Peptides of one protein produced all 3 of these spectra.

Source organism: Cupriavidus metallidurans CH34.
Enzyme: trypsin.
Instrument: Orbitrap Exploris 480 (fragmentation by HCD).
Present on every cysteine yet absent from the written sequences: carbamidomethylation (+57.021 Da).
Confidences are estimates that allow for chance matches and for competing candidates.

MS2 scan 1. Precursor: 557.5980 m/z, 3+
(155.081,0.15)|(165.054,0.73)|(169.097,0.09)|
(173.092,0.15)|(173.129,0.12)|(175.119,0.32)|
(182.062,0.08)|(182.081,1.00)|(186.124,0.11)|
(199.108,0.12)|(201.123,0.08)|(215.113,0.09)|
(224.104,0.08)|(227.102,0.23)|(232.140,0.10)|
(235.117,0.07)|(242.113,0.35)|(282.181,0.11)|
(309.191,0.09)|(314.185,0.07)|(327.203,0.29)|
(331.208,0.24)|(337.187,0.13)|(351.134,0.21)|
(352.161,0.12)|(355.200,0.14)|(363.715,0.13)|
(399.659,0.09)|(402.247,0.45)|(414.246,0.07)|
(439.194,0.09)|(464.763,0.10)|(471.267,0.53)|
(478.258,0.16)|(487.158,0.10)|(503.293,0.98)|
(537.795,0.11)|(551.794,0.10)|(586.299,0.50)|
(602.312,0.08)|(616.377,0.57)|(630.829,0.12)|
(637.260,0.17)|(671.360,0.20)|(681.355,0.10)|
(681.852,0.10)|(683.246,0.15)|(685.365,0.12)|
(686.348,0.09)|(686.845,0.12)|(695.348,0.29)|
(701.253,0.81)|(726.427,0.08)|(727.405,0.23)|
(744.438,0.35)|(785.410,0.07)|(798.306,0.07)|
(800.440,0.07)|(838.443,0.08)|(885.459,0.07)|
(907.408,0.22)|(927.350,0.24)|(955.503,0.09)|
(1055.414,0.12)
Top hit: VDHSM[Oxidation]DPEQLTAVGR
Confidence: firm
Peak labels: internal-TA-H2O at 155.081; internal-TA at 173.092; y1 at 175.119; internal-PE-CO at 199.108; y2-NH3 at 215.113; internal-PE at 227.102; y2 at 232.140; y3-NH3 at 314.185; y3 at 331.208; b6++ at 351.134; b3 at 352.161; y7-H2O++ at 363.715; b7++ at 399.659; y4 at 402.247; b4 at 439.194; internal-DHSM[Oxidation] at 487.158; y5 at 503.293; y6 at 616.377; b6-CH4SO at 637.260; b6-H2O at 683.246; b6 at 701.253; y7-H2O at 726.427; y7-NH3 at 727.405; y7 at 744.438; b7 at 798.306; b8 at 927.350; b9 at 1055.414

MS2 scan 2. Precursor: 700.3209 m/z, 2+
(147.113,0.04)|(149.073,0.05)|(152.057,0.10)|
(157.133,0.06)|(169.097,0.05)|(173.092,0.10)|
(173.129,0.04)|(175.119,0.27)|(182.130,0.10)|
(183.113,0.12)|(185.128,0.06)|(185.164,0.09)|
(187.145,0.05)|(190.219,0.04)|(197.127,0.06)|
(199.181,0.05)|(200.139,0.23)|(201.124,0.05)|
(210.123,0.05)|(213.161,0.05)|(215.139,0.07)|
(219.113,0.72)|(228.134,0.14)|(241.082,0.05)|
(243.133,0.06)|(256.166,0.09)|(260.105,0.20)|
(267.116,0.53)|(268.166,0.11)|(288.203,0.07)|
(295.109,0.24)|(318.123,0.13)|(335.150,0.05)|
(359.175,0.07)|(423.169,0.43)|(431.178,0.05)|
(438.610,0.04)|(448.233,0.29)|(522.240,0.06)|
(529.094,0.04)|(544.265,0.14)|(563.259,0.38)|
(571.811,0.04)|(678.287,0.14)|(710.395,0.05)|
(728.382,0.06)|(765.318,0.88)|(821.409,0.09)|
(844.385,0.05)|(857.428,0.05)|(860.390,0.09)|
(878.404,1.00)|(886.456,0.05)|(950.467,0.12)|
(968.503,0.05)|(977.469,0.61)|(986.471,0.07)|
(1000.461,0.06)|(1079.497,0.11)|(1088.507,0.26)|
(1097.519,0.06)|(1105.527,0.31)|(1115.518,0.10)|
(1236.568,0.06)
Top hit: YMQVLSDDLCR
Confidence: firm
Peak labels: internal-LS-CO at 173.129; y1 at 175.119; internal-LS-H2O at 183.113; internal-VL-CO at 185.164; internal-QV-CO at 200.139; internal-LS at 201.124; internal-VL at 213.161; internal-QV at 228.134; internal-MQ at 260.105; a2 at 267.116; b2 at 295.109; y2-NH3 at 318.123; y2 at 335.150; internal-MQV at 359.175; b3 at 423.169; internal-LSDD at 431.178; y3 at 448.233; b4 at 522.240; y9-H2O++ at 544.265; y4 at 563.259; y5 at 678.287; y6 at 765.318; y7-H2O at 860.390; y7 at 878.404; y8 at 977.469; y9-NH3 at 1088.507; y9 at 1105.527; y10 at 1236.568

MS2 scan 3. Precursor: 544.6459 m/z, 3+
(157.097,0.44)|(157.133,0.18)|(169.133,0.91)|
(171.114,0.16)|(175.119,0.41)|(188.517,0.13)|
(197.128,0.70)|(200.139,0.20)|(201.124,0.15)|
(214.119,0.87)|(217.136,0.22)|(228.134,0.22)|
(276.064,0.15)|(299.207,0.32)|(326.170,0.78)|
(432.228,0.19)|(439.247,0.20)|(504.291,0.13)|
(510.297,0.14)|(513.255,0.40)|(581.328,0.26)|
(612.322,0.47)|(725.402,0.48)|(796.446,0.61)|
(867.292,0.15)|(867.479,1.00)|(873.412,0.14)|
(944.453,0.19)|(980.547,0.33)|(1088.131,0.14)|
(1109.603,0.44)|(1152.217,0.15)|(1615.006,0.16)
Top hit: VGGLPVEIAAIVSNHR
Confidence: firm
Peak labels: b2 at 157.097; internal-PV-CO at 169.133; internal-GL at 171.114; y1 at 175.119; internal-PV at 197.128; b3 at 214.119; internal-GGL at 228.134; internal-PVE at 326.170; y4 at 513.255; internal-PVEIAA at 581.328; y5 at 612.322; y6 at 725.402; y7 at 796.446; y8 at 867.479; y9 at 980.547; y10 at 1109.603

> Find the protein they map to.
Formyltetrahydrofolate deformylase (purU, Q1LL61).

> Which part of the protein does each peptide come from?
VGGLPVEIAAIVSNHR (111-126), YMQVLSDDLCR (176-186), VDHSMDPEQLTAVGR (244-258).

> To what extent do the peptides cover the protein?
42/288 residues (15%).